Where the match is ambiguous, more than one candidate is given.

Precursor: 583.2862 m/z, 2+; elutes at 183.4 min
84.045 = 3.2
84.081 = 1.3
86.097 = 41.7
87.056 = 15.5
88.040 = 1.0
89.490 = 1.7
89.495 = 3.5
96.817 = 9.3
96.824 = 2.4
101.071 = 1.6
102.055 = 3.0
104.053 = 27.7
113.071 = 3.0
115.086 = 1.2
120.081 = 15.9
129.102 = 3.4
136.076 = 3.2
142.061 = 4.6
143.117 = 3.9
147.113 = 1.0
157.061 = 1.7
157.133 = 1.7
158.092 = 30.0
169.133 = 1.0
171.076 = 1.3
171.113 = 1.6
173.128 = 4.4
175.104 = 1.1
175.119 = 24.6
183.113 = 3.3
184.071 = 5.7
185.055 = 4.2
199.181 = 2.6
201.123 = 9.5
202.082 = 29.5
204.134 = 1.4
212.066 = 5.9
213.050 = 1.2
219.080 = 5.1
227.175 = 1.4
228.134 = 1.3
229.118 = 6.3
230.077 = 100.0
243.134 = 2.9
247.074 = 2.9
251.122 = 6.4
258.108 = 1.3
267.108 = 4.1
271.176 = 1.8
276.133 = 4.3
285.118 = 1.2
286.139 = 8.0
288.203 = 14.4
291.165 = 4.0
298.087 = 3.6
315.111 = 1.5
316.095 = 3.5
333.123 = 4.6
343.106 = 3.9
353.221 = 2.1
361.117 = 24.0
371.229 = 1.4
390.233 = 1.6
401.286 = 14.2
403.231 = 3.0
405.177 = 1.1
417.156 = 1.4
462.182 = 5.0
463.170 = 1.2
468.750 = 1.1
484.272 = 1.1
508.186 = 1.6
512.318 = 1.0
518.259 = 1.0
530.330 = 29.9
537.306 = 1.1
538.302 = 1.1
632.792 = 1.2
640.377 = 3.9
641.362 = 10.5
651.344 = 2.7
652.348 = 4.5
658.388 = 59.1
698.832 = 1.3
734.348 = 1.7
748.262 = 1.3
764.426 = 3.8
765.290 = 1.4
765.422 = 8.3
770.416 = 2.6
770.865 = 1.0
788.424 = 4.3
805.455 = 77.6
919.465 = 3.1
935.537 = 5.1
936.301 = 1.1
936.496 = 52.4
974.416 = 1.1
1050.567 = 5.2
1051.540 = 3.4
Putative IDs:
1. [+57.0215]-GDMFQELLR (60%)
2. GD[+57.0215]MFQELLR (10%)
Peak labels for the leading candidate:
- imm E-H2O, 84.045
- imm L/I, 86.097
- a1, 87.056
- imm D, 88.040
- imm Q, 101.071
- imm E, 102.055
- imm M, 104.053
- imm F, 120.081
- y1-NH3, 158.092
- y1, 175.119
- internal LL-CO, 199.181
- a2, 202.082
- b2-H2O, 212.066
- internal DM-CO, 219.080
- internal LL, 227.175
- b2, 230.077
- internal EL, 243.134
- internal DM, 247.074
- internal QE, 258.108
- y2-NH3, 271.176
- internal FQ, 276.133
- y2, 288.203
- a3, 333.123
- b3-H2O, 343.106
- b3, 361.117
- y3, 401.286
- y6²⁺, 403.231
- internal FQE, 405.177
- y7²⁺, 468.750
- b4, 508.186
- y4-H2O, 512.318
- internal FQEL, 518.259
- y4, 530.330
- y5-H2O, 640.377
- y5-NH3, 641.362
- y5, 658.388
- b6-NH3, 748.262
- b6, 765.290
- y6-NH3, 788.424
- y6, 805.455
- y7-NH3, 919.465
- y7, 936.496

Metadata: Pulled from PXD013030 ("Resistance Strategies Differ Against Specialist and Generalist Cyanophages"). Sample conditions: organism: Synechococcus; treatment: uninfected. Proteolytic enzyme: trypsin. These are HCD spectra acquired on Q Exactive.